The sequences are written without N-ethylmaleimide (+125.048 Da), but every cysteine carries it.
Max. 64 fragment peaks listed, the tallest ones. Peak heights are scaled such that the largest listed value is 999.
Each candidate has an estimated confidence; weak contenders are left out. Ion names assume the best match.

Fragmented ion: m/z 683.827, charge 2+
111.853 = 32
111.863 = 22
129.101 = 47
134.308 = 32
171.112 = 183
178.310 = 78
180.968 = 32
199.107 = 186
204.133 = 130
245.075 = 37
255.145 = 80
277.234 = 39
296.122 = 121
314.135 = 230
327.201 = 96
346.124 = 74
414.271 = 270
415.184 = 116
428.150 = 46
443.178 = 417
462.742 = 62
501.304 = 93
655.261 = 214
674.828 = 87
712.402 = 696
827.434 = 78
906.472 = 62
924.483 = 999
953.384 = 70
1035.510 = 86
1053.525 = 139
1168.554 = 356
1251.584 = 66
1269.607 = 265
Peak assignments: 204.13 is y2 +GK, 414.27 is y4 +PL, 501.30 is y5 +S, 712.40 is y7 +PN, 827.43 is y8 +D, 924.48 is y9 +P, 462.74 is y9++, 1053.53 is y10 +E, 1168.55 is y11 +D, 1269.61 is y12 +T, 199.11 is b2 +PT, 314.14 is b3 +D, 443.18 is b4 +E, 655.26 is b6 +PD, 953.38 is b9 +PNS, 129.10 is y1-H2O, 906.47 is y9-H2O, 1035.51 is y10-H2O, 1251.58 is y12-H2O, 296.12 is b3-H2O, 171.11 is a2, 415.18 is a4, 674.83 is p-H2O++, 346.12 is internal TDE
Match: PTDEPDPNSPLGK
Estimated probability: 99%
Elemental formula: C58H91N15O23
Calculated mass: 1365.6412 Da
Share of listed intensity explained: 91%
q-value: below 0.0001

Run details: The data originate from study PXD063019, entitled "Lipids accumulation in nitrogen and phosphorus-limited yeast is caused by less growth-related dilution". Species in the dataset: Yarrowia lipolytica and Rhodotorula toruloides. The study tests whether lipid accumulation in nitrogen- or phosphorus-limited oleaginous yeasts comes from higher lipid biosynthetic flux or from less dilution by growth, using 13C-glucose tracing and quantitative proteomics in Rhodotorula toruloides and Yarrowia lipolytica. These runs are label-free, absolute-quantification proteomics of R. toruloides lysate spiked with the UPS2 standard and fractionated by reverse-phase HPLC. Conditions of this sample: strain: IFO0880; material: cells; method: label-free data-dependent acquisition, Orbitrap Fusion Lumos. Digest: trypsin. Tandem mass spectra were obtained by HCD.